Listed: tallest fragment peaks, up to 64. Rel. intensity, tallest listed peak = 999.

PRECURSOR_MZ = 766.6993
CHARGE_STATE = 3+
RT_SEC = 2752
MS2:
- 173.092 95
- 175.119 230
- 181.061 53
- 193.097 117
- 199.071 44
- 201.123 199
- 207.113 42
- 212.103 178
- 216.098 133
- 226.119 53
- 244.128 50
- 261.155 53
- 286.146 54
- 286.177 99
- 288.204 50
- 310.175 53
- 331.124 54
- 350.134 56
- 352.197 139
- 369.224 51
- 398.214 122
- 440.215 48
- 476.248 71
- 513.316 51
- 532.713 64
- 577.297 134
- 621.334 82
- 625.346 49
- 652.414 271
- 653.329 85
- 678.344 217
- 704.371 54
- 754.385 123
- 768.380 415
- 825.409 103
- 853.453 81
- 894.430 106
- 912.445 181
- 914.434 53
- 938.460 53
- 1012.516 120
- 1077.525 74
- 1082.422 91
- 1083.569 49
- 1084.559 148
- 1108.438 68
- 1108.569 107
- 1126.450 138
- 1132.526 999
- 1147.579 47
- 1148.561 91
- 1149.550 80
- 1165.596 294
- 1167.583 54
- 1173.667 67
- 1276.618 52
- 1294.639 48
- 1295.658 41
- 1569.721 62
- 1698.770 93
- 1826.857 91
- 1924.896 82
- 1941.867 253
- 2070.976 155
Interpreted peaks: y2 = 310.175, y8 = 938.460, y12 = 1569.721, y13 = 1698.770, y14 = 1826.857, y15 = 1941.867, b14^2+ = 894.430, y9-NH3 = 1077.525, a2 = 201.123, p^2+ = 1149.550
Putative IDs:
1. DIKDKEC[+57.0215]WERPTTQNSYK, probability 90%
PTMs: carbamidomethylation on C7; Chemical formula: C98H152N28O34S; Bonds covered: 7 of 17; Measured neutral mass: 2297.076 Da; Order not fixed by the main ion series: D1-K3, C7-R10, P11-Q14, N15-S16, Y17-K18

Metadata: The sample derives from Schistosoma mansoni. Sample details: material: male head; time: adult, 45 days after mouse infection; sex: male. The enzyme used for digestion was trypsin.